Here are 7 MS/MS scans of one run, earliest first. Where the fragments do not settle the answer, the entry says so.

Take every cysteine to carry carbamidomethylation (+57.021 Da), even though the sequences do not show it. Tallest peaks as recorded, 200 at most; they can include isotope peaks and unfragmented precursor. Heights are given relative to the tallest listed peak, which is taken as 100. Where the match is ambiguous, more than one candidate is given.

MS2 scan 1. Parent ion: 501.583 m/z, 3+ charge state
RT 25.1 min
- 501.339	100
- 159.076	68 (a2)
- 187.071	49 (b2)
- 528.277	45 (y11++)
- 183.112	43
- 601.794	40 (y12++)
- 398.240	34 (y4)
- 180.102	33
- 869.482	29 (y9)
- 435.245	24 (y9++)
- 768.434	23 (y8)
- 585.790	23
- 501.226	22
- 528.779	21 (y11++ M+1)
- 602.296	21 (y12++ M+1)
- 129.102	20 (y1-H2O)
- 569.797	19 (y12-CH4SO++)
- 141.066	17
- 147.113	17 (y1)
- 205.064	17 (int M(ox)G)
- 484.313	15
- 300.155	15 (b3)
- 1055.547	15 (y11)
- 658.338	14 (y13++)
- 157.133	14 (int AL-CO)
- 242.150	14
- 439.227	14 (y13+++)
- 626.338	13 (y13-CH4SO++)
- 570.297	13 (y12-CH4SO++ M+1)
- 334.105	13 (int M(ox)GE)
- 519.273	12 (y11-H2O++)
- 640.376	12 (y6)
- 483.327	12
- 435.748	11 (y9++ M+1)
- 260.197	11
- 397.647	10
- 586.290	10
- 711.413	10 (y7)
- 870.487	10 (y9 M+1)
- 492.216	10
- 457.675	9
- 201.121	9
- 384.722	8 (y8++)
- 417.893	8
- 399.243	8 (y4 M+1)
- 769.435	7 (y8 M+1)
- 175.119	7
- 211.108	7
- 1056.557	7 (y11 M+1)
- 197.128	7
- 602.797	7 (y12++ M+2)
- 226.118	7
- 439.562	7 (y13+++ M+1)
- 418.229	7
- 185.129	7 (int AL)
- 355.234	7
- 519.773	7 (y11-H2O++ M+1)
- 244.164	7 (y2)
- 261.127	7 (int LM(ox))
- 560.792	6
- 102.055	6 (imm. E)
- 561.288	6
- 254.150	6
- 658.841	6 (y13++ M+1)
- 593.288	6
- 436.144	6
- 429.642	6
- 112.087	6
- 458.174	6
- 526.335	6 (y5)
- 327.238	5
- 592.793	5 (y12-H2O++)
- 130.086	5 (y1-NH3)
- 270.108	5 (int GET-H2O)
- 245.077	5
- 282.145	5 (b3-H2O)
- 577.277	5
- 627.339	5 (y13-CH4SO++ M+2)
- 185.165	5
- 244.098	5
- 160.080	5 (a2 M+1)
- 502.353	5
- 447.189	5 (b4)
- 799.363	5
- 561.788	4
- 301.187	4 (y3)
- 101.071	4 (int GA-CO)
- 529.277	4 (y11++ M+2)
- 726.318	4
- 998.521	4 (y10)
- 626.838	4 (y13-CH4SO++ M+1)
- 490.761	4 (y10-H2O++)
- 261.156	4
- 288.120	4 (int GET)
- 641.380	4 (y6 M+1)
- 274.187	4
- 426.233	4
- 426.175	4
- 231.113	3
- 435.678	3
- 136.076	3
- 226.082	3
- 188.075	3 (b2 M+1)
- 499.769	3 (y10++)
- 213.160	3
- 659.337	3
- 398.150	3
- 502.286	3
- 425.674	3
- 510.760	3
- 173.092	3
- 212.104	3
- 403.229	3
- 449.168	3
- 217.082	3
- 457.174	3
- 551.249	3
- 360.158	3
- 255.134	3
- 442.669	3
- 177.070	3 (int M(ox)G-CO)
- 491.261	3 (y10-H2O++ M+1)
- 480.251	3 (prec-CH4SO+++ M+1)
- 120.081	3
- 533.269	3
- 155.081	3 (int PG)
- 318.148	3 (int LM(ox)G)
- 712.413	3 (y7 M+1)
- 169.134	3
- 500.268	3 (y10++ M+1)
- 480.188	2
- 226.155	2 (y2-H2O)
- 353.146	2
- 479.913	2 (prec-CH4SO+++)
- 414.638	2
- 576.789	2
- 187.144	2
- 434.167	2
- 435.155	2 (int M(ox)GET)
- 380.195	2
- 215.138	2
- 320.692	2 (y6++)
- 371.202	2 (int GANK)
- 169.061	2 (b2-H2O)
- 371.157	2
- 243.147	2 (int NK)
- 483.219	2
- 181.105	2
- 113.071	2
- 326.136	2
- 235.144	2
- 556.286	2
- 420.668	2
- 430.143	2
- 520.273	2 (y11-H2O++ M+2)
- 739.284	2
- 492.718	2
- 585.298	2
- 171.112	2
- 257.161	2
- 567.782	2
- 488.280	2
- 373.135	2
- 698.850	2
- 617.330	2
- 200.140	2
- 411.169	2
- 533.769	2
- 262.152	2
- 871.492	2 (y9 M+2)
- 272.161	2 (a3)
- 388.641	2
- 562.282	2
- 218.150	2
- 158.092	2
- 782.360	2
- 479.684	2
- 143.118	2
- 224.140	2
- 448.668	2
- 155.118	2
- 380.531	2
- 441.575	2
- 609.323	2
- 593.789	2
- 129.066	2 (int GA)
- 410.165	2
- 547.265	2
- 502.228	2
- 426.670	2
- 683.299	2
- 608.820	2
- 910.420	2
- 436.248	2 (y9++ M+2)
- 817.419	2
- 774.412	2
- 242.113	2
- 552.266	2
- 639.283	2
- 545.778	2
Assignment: DALM(ox)GETGANKPGPK with an M+1 precursor [high, 99%]

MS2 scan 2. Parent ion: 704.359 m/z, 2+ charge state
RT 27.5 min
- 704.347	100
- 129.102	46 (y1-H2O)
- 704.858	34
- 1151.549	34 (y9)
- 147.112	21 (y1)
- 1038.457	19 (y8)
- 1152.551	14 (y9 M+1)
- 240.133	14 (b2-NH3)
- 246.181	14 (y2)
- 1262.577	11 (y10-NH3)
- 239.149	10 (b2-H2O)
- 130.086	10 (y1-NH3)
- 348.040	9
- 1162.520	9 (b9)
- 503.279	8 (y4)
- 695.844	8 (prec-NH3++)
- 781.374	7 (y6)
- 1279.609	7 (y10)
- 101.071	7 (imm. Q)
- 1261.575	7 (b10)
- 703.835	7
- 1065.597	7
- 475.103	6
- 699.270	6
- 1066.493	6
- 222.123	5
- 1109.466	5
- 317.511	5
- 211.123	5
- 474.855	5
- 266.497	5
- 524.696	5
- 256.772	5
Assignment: KQIEQYN(deam)QEVK [fairly high, 90%]

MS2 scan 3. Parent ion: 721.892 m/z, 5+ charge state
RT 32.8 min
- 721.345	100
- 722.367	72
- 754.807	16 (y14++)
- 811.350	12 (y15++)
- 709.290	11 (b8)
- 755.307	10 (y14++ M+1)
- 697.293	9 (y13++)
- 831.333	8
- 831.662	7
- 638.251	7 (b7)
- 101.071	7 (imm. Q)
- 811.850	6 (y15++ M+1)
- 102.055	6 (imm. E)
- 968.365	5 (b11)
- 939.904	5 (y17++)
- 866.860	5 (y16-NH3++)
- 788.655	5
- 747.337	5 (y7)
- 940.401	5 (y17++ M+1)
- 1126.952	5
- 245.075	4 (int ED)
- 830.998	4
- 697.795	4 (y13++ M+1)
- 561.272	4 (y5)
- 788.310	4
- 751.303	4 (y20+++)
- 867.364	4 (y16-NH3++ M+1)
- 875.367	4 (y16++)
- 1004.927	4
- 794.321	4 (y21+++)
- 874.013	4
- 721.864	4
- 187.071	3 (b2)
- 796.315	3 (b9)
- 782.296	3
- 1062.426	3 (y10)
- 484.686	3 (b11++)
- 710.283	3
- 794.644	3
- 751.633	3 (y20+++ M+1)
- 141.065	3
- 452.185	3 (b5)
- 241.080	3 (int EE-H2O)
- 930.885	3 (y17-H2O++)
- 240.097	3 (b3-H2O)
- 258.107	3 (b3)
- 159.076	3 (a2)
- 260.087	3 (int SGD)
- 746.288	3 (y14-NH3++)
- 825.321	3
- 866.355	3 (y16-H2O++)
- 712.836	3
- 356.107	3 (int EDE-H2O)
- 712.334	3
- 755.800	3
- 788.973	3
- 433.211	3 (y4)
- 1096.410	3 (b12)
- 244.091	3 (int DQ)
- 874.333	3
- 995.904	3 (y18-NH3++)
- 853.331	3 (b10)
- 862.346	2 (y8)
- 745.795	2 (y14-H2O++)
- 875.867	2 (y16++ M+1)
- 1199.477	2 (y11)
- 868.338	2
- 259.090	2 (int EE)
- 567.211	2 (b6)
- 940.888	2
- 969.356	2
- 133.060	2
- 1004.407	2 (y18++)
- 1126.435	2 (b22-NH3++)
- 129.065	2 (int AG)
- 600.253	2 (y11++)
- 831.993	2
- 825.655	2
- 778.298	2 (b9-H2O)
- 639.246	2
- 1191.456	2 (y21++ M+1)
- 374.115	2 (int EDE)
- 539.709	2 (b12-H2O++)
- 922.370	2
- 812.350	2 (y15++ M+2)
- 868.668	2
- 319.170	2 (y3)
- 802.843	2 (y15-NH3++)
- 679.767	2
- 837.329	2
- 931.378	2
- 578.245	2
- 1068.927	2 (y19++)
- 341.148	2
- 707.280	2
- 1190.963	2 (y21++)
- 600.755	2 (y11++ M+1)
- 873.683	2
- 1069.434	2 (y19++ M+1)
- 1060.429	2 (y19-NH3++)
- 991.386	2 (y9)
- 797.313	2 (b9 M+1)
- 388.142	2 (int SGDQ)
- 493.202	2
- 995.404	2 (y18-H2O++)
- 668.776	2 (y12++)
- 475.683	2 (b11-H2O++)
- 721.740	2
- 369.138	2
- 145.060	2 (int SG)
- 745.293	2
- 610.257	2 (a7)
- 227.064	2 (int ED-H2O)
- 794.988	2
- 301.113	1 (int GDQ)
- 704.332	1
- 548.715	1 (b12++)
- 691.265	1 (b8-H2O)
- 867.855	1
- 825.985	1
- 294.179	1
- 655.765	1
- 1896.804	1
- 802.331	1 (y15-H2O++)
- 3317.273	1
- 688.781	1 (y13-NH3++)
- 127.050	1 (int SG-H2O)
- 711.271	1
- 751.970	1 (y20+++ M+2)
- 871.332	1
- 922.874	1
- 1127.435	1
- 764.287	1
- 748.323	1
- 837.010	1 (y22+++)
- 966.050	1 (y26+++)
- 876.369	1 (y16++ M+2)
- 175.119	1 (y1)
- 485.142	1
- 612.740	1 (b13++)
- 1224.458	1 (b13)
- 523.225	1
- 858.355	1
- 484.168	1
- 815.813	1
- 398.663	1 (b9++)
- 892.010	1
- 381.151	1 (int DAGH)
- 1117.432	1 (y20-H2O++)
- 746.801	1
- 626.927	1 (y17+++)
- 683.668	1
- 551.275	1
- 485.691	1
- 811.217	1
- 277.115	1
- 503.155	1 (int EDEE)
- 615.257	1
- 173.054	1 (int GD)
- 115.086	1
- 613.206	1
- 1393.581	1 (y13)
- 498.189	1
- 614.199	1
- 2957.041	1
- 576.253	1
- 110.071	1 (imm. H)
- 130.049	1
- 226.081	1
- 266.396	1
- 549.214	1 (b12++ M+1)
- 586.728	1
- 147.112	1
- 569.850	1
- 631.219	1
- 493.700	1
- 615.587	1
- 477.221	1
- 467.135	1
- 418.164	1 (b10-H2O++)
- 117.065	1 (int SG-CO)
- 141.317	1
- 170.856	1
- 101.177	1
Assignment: ADAGHDAASGDQQEDEEEQLN(deam)GHHAEDGEQNGSR with an M+1 precursor [fairly high, 90%]

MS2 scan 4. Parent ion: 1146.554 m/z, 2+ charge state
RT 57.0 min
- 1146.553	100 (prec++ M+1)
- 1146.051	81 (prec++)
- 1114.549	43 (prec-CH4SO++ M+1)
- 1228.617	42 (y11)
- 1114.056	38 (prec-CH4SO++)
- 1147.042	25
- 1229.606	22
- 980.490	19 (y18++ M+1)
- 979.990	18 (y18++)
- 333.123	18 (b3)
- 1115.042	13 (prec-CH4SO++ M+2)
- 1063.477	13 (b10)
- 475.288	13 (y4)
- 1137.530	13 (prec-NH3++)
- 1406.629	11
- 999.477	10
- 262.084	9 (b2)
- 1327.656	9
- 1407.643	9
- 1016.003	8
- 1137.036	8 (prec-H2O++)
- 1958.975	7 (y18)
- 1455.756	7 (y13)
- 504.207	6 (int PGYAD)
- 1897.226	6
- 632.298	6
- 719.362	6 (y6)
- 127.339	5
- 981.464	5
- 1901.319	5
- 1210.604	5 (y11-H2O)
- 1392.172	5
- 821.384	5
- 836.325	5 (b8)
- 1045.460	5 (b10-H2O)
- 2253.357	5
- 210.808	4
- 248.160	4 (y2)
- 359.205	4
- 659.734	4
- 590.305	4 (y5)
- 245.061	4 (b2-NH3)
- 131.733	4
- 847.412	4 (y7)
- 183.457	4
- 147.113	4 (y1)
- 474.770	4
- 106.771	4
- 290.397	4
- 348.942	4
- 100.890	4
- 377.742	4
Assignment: M(ox)NAPGYADKVPANVQEDNLTK with an M+1 precursor [high, 99%]

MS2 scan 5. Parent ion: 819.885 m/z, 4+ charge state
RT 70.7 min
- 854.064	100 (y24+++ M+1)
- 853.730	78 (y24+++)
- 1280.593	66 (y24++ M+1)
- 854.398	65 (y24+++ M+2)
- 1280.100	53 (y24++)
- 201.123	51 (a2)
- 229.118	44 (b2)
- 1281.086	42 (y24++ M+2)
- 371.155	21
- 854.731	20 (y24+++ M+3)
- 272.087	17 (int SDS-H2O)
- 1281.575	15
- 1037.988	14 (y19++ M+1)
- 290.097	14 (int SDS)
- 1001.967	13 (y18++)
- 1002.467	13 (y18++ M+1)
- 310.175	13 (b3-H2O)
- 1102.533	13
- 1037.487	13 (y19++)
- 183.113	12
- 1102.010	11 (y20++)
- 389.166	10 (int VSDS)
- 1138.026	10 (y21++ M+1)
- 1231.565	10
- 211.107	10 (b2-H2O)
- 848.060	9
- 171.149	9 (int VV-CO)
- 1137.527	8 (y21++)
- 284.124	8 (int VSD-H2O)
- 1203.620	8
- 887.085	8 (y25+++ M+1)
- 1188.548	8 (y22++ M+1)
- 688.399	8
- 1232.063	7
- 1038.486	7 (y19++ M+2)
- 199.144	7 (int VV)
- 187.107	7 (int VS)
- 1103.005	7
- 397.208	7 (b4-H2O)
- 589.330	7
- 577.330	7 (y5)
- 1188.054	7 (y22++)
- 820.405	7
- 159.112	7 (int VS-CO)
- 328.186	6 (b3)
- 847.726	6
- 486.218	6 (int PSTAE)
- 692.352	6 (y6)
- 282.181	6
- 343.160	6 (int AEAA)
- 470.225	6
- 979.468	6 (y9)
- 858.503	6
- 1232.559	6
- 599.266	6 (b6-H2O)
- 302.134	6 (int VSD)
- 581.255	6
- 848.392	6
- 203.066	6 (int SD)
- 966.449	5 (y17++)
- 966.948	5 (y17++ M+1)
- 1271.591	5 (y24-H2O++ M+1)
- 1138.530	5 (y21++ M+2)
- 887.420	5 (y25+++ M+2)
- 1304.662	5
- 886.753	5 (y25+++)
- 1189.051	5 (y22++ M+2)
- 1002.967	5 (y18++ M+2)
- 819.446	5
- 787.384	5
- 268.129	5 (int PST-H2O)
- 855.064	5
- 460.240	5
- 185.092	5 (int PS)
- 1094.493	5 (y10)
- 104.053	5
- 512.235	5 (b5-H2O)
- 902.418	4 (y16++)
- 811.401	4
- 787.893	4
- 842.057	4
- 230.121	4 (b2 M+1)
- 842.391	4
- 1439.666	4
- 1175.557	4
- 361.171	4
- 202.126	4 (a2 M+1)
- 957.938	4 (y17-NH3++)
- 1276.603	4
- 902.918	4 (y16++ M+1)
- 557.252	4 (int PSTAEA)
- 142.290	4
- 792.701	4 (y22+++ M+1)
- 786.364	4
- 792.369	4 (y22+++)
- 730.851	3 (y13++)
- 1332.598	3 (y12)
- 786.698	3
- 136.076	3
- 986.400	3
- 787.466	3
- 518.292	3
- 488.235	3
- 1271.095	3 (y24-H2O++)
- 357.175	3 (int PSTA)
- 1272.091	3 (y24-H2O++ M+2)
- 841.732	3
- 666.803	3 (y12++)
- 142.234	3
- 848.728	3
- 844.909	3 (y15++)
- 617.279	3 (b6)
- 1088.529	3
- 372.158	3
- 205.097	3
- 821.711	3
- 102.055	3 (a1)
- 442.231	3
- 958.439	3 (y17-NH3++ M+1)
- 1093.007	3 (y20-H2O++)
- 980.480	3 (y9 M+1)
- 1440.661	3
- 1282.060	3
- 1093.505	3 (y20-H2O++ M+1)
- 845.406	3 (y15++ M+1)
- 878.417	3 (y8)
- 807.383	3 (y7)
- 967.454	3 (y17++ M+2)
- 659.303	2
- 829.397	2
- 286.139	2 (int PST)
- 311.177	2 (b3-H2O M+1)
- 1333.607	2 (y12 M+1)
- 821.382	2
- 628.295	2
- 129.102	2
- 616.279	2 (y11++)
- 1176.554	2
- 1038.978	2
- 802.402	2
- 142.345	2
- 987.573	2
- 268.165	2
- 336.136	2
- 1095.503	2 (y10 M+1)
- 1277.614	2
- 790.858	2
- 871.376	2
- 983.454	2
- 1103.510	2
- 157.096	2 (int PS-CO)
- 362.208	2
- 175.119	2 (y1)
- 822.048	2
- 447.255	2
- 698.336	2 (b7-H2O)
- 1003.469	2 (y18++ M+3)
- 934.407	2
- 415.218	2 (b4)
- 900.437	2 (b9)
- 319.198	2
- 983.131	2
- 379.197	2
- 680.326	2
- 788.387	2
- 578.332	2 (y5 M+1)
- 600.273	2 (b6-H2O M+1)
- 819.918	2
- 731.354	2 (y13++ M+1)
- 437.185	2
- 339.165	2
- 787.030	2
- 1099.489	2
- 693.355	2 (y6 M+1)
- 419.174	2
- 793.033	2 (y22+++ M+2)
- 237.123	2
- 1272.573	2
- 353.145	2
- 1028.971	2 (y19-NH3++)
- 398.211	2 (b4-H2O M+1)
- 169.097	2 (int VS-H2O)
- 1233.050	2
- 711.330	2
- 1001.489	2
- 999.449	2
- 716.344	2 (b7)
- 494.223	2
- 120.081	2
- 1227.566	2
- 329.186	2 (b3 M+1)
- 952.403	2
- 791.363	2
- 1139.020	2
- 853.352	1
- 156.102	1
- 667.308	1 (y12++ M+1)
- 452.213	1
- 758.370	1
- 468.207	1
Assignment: EVVSDSVPSTAEAAQDDIKTHDTADDTTLSR with an M+2 precursor [high, 99%]

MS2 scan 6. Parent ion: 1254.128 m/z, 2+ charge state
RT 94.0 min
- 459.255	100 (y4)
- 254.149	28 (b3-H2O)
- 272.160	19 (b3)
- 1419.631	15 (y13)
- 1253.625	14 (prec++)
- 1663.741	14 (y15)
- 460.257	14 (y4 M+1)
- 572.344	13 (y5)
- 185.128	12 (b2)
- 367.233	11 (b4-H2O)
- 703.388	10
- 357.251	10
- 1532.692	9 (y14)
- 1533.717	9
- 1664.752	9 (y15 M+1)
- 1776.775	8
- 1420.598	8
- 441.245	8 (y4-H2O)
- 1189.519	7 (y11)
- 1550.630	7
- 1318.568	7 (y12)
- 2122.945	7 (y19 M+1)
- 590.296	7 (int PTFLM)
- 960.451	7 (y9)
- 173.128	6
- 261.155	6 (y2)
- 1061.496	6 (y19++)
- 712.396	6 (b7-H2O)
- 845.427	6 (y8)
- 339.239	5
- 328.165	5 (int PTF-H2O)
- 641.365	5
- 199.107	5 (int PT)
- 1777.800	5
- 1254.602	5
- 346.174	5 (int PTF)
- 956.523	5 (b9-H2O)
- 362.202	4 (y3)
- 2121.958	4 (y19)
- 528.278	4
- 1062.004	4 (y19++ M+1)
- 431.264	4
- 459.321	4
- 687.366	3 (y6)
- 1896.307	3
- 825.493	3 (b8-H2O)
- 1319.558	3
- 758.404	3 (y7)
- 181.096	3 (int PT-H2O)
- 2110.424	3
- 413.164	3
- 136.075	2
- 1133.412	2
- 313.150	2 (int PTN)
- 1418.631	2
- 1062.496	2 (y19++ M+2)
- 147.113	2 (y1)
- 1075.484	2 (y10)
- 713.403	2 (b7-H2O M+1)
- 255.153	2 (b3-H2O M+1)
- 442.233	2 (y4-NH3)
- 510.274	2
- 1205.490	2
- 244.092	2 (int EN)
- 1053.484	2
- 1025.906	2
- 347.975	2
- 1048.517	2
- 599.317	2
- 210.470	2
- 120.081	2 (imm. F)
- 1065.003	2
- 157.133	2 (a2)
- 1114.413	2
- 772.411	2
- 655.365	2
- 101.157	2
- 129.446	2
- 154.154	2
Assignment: IASIPTFLMLTENDDSADIPTNK with an M+1 precursor [high, 99%]

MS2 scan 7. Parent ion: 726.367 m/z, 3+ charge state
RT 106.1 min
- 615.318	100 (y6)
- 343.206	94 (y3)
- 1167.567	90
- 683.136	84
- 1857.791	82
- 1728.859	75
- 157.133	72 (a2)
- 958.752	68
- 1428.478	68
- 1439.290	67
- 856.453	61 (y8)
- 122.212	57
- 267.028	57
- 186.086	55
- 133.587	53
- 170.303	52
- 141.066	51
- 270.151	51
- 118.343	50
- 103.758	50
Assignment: AIM(ox)IADAMETGTVQINSAPAR with an M+1 precursor [very low, 30%]; alternatively AIMIADAM(ox)ETGTVQINSAPAR with an M+1 precursor [very low, 25%]

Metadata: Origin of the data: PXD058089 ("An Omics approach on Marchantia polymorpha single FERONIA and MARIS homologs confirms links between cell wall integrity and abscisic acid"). Organism of origin: Marchantia polymorpha. Experimental condition: run type: fraction series; material: thallus with rhizoids; pooled conditions: Tak-1, Tak-2, Mpfer-1, Mpmri-1; extract: strong cation exchange fractionation; fraction: SCX fraction 5. The peptides result from digestion with trypsin. Spectra were recorded on Q Exactive Plus using HCD fragmentation.